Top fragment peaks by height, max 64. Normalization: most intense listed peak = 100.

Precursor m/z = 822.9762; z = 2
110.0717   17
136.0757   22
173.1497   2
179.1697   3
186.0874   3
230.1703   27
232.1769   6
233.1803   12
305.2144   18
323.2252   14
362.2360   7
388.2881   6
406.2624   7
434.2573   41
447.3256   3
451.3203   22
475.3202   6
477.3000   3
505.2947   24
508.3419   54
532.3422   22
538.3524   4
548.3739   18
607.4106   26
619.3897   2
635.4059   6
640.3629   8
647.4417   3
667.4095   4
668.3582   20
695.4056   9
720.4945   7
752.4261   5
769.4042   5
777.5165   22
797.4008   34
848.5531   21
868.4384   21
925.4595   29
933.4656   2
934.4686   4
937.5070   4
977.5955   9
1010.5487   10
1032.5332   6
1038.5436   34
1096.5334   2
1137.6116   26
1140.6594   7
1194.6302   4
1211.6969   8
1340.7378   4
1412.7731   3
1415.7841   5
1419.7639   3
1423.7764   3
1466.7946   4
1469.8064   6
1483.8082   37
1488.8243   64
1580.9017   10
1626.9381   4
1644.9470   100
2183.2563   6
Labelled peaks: 451.3203 = y1 +K[+304.2071], 508.3419 = y2 +G, 607.4106 = y3 +V, 720.4945 = y4 +L, 777.5165 = y5 +G, 848.5531 = y6 +A, 977.5955 = y7 +E, 1140.6594 = y8 +Y, 1211.6969 = y9 +A, 434.2573 = b1 +[+304.2071]-E, 505.2947 = b2 +A, 668.3582 = b3 +Y, 797.4008 = b4 +E, 868.4384 = b5 +A, 925.4595 = b6 +G, 1038.5436 = b7 +L, 1137.6116 = b8 +V, 1194.6302 = b9 +G, 406.2624 = a1, 477.3000 = a2, 640.3629 = a3, 769.4042 = a4, 1010.5487 = a7, 1644.9470 = p, 136.0757 = Y immonium, 305.2144 = whole tag
Matches: {"[+304.2071]-EAYEAGLVGK[+304.2071]": 0.99}
Mods: a TMTpro tag on the N-terminus and a TMTpro tag on K10
Calculated mass: 1643.9380 Da
Precursor error: -0.1 ppm
Share of listed intensity explained: 63%
Cleavages seen: 9 of 9
Taxon: Python bivittatus
Stretches of unproven order: none

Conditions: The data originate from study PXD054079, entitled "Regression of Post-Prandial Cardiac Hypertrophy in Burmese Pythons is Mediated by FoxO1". The analysed material came from Python bivittatus. Conditions of this sample: material: heart ventricle tissue; mixed: pooled feeding timepoints (TMT multiplex). Protease for the digest: trypsin. The instrument in this experiment was Q Exactive HF-X. Where isotope peaks gave a fragment's charge, it was converted to its singly charged m/z.